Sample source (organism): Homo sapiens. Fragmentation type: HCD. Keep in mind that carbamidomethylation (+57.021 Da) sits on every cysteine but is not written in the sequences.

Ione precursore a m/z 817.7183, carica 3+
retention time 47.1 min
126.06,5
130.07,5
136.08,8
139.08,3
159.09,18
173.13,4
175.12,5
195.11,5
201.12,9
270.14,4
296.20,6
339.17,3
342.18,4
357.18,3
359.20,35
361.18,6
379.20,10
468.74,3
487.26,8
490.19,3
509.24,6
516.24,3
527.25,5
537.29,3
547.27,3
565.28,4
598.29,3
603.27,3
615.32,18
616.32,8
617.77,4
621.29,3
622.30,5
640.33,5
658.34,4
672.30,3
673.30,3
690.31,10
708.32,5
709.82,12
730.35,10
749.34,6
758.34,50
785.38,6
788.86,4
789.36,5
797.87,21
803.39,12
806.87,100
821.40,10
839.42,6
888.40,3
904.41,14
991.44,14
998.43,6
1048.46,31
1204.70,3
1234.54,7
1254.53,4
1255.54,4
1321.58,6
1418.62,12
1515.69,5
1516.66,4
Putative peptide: LSLSSSTYPPPSWGSSSDQQPSR
Confidence: 99%
Modified residues: none | Formula: C105H159N29O39 | Calculated monoisotopic mass: 2450.1350 Da | Precursor error: -0.8 ppm | Matched intensity: 75% | Bond coverage: 15 of 22 | Protein's organism: Homo sapiens
Peak labels:
imm(Y) 136.08
imm(W) 159.09
a2 173.13
y1 175.12
internal-PP 195.11
b2 201.12
b3-H2O 296.20
y3-NH3 342.18
y3 359.20
internal-PPPS 379.20
y4 487.26
internal-PPPSW 565.28
y5-NH3 598.29
y5 615.32
y11 2+ 617.77
b7-H2O 658.34
y13 2+ 709.82
y6 730.35
y14-H2O 2+ 749.34
y14 2+ 758.34
y15-H2O 2+ 797.87
y15 2+ 806.87
b8-H2O 821.40
b8 839.42
y16 2+ 888.40
y8 904.41
y9 991.44
y10 1048.46
y11 1234.54
y12 1321.58
y13 1418.62
y14 1515.69